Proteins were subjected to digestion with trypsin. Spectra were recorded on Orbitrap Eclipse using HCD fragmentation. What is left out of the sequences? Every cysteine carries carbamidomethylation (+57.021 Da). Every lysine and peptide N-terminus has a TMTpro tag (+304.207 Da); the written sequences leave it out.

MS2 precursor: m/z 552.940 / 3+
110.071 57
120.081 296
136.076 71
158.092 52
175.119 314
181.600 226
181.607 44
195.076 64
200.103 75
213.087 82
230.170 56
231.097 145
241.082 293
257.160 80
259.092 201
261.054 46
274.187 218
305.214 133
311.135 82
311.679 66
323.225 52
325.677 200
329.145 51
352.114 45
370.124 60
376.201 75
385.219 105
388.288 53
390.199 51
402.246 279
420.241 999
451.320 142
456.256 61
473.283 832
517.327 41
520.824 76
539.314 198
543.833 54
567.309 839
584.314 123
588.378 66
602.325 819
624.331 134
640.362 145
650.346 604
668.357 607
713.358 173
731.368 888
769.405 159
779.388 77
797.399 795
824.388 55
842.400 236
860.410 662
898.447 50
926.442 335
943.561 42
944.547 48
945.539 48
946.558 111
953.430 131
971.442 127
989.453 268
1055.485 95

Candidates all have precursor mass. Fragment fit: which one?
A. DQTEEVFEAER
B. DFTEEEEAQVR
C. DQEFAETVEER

Option B: DFTEEEEAQVR.

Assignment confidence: 0.99
Annotated peaks: imm. F (120.081); y1-NH3 (158.092); y1 (175.119); int AQ (200.103); int TE-H2O (213.087); int TE (231.097); int EE-H2O (241.082); y2-NH3 (257.160); int EE (259.092); y2 (274.187); tag ion (305.214); int EAQ-H2O (311.135); int EAQ (329.145); y3-NH3 (385.219); y3 (402.246); b1 (420.241); y4-NH3 (456.256); y4 (473.283); a2 (539.314); b2 (567.309); y5-H2O (584.314); y5 (602.325); a3 (640.362); b3-H2O (650.346); b3 (668.357); y6-H2O (713.358); y6 (731.368); a4 (769.405); b4-H2O (779.388); b4 (797.399); y7-H2O (842.400); y7 (860.410); a5 (898.447); b5 (926.442); y8-H2O (971.442); y8 (989.453); b6 (1055.485)